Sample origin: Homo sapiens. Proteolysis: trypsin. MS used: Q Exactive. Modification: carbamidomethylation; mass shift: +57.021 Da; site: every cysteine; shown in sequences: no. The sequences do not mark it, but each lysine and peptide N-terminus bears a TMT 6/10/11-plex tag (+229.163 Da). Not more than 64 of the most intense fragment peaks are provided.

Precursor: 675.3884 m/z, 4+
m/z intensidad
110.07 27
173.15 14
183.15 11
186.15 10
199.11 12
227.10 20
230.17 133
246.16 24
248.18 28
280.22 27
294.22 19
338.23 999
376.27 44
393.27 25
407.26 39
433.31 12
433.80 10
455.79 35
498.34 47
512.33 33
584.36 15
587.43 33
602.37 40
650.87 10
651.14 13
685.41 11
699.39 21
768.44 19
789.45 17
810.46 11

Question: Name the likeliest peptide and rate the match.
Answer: KPEPIPEPKEPS(ph)PEK
Certainty: 99%

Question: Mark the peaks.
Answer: tag ion 230.17; b(1)^2+ 294.22; y(1) 376.27; b(3)^2+ 407.26; b(4)^2+ 455.79; b(5)^2+ 512.33; y(3)-18 584.36; b(1) 587.43; y(3) 602.37; y(5)-98 768.44; y(10)-98^2+ 789.45